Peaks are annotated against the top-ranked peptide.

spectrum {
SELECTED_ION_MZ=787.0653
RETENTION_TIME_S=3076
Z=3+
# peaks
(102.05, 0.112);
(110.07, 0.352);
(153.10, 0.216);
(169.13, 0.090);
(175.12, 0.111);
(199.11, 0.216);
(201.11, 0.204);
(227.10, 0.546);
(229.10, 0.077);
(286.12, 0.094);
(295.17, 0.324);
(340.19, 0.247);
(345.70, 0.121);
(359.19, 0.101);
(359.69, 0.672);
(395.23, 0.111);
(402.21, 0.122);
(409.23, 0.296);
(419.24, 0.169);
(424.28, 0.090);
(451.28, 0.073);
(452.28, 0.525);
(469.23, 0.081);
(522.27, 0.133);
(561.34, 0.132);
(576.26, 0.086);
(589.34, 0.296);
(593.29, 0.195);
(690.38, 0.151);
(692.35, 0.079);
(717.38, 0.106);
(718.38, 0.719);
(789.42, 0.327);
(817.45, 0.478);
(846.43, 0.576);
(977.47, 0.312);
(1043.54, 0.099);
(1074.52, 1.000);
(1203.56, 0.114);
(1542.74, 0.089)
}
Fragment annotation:
y1	175.12
y3	419.24
y4	593.29
y5	692.35
y7	846.43
y8	977.47
y9	1074.52
y10	1203.56
y13	1542.74
b1	452.28
b2	589.34
b2++	295.17
b3	718.38
b3++	359.69
b4	817.45
b4++	409.23
b6	1043.54
b6++	522.27
y3-NH3	402.21
y4-NH3	576.26
a1	424.28
a2	561.34
a3	690.38
int PE-CO	199.11
int PM-CO	201.11
int PE	227.10
int PM	229.10
int PMG	286.12
int PEL	340.19
int PELE	469.23
imm. E	102.05
imm. H	110.07
Matches:
#1 [iTRAQ8plex]-FHEVPELEPMGPVC[Propionamide]PFR | 75%
#2 other | 25%

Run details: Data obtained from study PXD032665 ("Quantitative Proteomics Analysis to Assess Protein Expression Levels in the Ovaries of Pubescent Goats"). Derived from Capra hircus. Conditions of this sample: strain: Anhui white goat; material: ovary; itraq mix: prepubertal and pubertal ovaries. The peptides come from proteins digested with trypsin. Spectra were acquired on Q Exactive HF.